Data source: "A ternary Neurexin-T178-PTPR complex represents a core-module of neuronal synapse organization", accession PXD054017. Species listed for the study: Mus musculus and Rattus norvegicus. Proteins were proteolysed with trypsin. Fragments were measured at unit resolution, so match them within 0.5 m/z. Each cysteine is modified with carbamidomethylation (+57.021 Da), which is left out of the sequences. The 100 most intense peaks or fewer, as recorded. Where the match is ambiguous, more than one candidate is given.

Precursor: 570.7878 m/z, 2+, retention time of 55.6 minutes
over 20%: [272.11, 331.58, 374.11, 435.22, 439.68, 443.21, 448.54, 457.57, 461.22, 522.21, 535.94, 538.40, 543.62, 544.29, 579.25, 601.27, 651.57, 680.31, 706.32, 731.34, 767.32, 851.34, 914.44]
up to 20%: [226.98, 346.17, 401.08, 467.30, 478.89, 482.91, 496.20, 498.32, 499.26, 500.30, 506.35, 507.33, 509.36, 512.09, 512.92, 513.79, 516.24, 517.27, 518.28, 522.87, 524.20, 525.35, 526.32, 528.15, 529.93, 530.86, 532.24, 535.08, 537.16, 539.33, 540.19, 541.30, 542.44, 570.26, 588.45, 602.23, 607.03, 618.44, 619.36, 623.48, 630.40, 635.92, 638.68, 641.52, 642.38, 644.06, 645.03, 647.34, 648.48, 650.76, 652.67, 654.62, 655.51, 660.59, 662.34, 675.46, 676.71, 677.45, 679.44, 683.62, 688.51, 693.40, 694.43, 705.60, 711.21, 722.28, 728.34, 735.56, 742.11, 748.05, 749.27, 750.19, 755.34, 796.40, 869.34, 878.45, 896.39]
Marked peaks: 272.11 y2, 435.22 y3, 522.21 y4, 579.25 y5, 680.31 y6, 767.32 y7, 914.44 y8, 457.57 y8++, 374.11 b3, 461.22 b4, 619.36 b6, 706.32 b7, 869.34 b8, 662.34 y6-H2O, 896.39 y8-H2O, 443.21 b4-H2O, 544.29 b5-H2O, 601.27 b6-H2O, 851.34 b8-H2O, 346.17 a3, 602.23 b6-H2O 13C
Best match: (fo)-VVFSTGSYPR
Probability correct: 0.90
Modified residues: formylation on the N-terminus
Matched intensity: 42%
Bond coverage: 7 of 9
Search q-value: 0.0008
Neutral mass: 1139.561 Da
Order not shown by the fragments: V1-V2, P9-R10